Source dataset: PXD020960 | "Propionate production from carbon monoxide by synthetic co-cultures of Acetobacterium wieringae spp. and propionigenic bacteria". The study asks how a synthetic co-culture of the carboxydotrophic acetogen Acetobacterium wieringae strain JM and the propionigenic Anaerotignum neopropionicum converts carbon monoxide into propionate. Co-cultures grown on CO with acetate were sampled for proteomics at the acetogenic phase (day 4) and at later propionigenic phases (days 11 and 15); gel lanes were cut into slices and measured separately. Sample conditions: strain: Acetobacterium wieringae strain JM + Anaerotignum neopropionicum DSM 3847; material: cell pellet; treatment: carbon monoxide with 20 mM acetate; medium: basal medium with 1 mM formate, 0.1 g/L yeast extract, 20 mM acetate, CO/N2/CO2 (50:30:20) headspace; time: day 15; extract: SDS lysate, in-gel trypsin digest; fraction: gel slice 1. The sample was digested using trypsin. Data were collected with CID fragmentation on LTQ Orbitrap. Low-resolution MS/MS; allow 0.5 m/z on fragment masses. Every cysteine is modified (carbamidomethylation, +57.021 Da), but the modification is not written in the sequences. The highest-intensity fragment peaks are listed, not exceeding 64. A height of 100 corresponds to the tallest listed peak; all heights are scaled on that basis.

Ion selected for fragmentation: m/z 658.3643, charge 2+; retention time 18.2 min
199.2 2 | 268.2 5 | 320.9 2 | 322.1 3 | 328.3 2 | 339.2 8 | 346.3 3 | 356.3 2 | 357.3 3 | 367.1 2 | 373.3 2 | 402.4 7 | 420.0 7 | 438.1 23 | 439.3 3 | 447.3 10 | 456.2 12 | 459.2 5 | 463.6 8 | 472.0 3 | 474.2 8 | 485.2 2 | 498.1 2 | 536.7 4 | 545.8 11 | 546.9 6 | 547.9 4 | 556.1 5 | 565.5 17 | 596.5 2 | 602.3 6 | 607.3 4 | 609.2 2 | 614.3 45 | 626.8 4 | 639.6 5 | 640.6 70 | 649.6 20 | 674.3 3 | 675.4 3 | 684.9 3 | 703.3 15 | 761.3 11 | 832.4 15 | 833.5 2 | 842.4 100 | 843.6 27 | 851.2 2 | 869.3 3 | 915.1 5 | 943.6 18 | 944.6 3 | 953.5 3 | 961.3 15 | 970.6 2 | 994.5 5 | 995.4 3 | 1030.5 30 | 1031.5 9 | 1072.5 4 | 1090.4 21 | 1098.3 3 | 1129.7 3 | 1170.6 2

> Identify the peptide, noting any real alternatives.
1. VSVSTPAQVTQAK	high, 99%

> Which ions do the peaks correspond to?
268.2 → b3-H2O
328.3 → y3-H2O
346.3 → y3
447.3 → y4
456.2 → b5-H2O
474.2 → b5
565.5 → y11²⁺
614.3 → a7
649.6 → precursor-H2O²⁺
674.3 → y6
842.4 → y8
843.6 → y8 M+1
869.3 → b9
943.6 → y9
944.6 → y9 M+1
953.5 → b10-NH3
970.6 → b10
1030.5 → y10
1031.5 → y10 M+1
1129.7 → y11

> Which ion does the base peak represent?
m/z 842.4 is due to y8, that is, the last 8 residues (PAQVTQAK), charge 1+.

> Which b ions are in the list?
b5, b9 and b10.

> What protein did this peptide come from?
2-oxoglutarate oxidoreductase subunit KorB (korB_2, A0A136WE36, Anaerotignum neopropionicum), residues 176 to 188.